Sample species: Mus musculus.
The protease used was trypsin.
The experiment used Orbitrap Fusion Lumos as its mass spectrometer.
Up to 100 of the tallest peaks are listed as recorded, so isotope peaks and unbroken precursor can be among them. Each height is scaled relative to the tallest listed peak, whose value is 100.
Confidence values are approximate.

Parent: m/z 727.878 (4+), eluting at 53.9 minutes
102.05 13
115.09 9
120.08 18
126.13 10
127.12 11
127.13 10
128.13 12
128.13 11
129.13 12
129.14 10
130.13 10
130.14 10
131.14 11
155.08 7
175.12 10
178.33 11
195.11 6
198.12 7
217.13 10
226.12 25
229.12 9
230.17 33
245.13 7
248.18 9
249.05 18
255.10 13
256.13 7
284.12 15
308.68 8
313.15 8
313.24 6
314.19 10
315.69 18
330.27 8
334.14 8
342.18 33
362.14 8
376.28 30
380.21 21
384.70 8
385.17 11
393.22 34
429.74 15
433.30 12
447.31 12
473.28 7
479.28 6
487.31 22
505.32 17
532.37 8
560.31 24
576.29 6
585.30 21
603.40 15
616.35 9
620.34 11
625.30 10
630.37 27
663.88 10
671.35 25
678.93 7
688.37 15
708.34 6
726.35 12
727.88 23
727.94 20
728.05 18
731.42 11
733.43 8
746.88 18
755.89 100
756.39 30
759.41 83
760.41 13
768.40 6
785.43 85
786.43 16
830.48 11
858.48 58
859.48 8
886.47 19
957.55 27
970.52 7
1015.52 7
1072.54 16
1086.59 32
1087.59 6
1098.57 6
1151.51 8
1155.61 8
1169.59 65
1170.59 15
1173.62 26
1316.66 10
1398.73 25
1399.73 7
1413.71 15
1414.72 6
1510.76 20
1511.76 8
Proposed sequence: (ac)-TEK(tmt)EVVESPQPPFPGETPQSGLQR
Certainty: 99%
Molecular formula: C125[13C]4H203N32[15N]O43
Theoretical neutral mass: 2907.4817 Da
Matched intensity: 82%
Bonds covered: 18 of 23
From protein: SH3 and cysteine-rich domain-containing protein 3 (Stac3, Q8BZ71)
Residues: 2-25
Species: Mus musculus
Observed mass: 2907.483 Da
Order not shown by the fragments: T1-K3, P9-Q10, G21-Q23
Marked peaks: {"102.05": "imm. E", "120.08": "imm. F", "126.13": "reporter", "127.12": "reporter", "127.13": "reporter", "128.13": "reporter", "128.13": "reporter", "129.13": "reporter", "129.14": "reporter", "130.13": "reporter", "130.14": "reporter", "131.14": "reporter", "155.08": "internal PG", "175.12": "y1", "195.11": "internal PP", "198.12": "internal PQ-CO", "217.13": "internal PF-CO", "226.12": "internal PQ", "229.12": "internal EV", "230.17": "tag ion", "245.13": "internal PF", "255.10": "b2-H2O", "284.12": "internal PGE", "313.15": "internal SPQ", "315.69": "b3^2", "342.18": "internal PPF", "380.21": "b4^2", "384.70": "y7-NH3^2", "385.17": "internal PGET", "393.22": "y7^2", "429.74": "b5^2", "473.28": "y4", "479.28": "b6^2", "487.31": "internal EK(tmt)", "560.31": "y5", "576.29": "y11-H2O^2", "585.30": "y11^2", "616.35": "internal EK(tmt)E", "625.30": "internal PPFPGE", "630.37": "b3", "671.35": "y6-NH3", "688.37": "y6", "727.88": "precursor^4", "731.42": "a4", "746.88": "y14-H2O^2", "755.89": "y14^2", "756.39": "y14^2+i", "759.41": "b4", "760.41": "b4+i", "768.40": "y7-NH3", "785.43": "y7", "786.43": "y7+i", "830.48": "a5", "858.48": "b5", "859.48": "b5+i", "886.47": "y8", "957.55": "b6", "1015.52": "y9", "1072.54": "y10", "1086.59": "b7", "1087.59": "b7+i", "1155.61": "b8-H2O", "1169.59": "y11", "1170.59": "y11+i", "1173.62": "b8", "1316.66": "y12", "1398.73": "b10", "1399.73": "b10+i", "1413.71": "y13", "1414.72": "y13+i", "1510.76": "y14", "1511.76": "y14+i"}